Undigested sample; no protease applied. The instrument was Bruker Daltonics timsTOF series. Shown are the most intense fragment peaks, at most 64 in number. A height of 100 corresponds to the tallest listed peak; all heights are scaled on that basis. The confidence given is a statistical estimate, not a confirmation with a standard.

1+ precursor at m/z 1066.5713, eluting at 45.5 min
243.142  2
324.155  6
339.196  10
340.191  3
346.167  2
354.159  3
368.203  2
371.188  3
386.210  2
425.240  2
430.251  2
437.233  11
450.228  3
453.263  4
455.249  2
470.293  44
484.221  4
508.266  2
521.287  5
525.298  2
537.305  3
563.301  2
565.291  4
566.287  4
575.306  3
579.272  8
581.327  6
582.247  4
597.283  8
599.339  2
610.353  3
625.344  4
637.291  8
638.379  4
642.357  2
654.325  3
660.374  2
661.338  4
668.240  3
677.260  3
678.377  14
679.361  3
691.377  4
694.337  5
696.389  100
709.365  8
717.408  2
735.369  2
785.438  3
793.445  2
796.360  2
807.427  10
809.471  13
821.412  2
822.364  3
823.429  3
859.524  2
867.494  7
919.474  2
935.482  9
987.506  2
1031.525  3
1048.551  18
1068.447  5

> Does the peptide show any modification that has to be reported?
No, there is none to report.

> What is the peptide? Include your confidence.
{"QEIPEPLQL": "very strong"}

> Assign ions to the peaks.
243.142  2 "none"
324.155  6 "internal PEP"
339.196  10 "internal PLQ"
340.191  3 "none"
346.167  2 "none"
354.159  3 "none"
368.203  2 "none"
371.188  3 "b3"
386.210  2 "none"
425.240  2 "none"
430.251  2 "none"
437.233  11 "internal IPEP"
450.228  3 "b4-H2O"
453.263  4 "y4-NH3"
455.249  2 "none"
470.293  44 "y4"
484.221  4 "none"
508.266  2 "none"
521.287  5 "none"
525.298  2 "none"
537.305  3 "none"
563.301  2 "none"
565.291  4 "internal PEPLQ"
566.287  4 "none"
575.306  3 "none"
579.272  8 "b5-H2O"
581.327  6 "y5-H2O"
582.247  4 "none"
597.283  8 "b5"
599.339  2 "y5"
610.353  3 "none"
625.344  4 "none"
637.291  8 "none"
638.379  4 "none"
642.357  2 "none"
654.325  3 "none"
660.374  2 "none"
661.338  4 "none"
668.240  3 "none"
677.260  3 "none"
678.377  14 "y6-H2O"
679.361  3 "y6-NH3"
691.377  4 "none"
694.337  5 "b6"
696.389  100 "y6"
709.365  8 "none"
717.408  2 "none"
735.369  2 "none"
785.438  3 "none"
793.445  2 "none"
796.360  2 "none"
807.427  10 "b7"
809.471  13 "y7"
821.412  2 "none"
822.364  3 "none"
823.429  3 "none"
859.524  2 "none"
867.494  7 "none"
919.474  2 "none"
935.482  9 "b8"
987.506  2 "none"
1031.525  3 "none"
1048.551  18 "precursor-H2O"
1068.447  5 "none"